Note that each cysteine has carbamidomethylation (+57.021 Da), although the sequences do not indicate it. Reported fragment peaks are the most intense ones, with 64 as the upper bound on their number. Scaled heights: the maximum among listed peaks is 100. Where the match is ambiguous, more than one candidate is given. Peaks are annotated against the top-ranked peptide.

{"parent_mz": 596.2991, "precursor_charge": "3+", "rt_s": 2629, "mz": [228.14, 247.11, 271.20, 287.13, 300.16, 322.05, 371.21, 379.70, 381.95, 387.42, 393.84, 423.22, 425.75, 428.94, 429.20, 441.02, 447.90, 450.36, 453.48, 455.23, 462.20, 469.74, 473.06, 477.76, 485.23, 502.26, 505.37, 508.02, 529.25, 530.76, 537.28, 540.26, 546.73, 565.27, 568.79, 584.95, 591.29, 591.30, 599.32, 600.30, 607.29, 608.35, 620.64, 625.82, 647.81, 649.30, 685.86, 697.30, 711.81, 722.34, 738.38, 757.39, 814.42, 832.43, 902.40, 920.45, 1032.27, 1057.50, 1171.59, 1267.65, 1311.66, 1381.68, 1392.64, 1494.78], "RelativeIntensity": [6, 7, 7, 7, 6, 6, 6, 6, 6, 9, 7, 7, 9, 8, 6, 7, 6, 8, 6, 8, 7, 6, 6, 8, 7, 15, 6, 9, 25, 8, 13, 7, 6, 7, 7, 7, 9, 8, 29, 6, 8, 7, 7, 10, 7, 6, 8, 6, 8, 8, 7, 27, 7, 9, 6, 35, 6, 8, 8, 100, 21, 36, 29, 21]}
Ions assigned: 502.26 (y_4), 599.32 (y_5 +P), 300.16 (y_5 2+), 757.39 (y_7 +TG), 920.45 (y_8 +Y), 1057.50 (y_9 +H), 529.25 (y_9 2+), 1267.65 (y_11 +PL), 1381.68 (y_12 +N), 1494.78 (y_13 +L), 287.13 (y_2-NH3), 485.23 (y_4-NH3), 625.82 (y_11-NH3 2+)
Best hit: EYLNPLHYTGPPTER, 0.99
Mods: none | Monoisotopic mass: 1785.8686 Da | Precursor error: +3.8 ppm | Explained intensity: 45% | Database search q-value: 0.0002 | Protein match: TATA-binding protein-associated factor 172 (BTAF1, O14981)

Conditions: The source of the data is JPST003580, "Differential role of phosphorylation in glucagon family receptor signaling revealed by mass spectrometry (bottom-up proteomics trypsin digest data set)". The origin of the sample is Homo sapiens. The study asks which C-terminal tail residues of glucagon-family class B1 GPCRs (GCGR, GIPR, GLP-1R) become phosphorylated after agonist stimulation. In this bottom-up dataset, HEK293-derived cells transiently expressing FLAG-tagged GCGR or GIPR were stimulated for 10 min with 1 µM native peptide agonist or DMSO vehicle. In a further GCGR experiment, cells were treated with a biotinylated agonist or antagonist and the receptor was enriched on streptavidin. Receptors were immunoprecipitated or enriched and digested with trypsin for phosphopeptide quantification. The sample: strain: FreeStyle 293-F; material: cells; treatment: glucagon (1-29); dose: 1 µM; time: 10 min. The protease used was trypsin.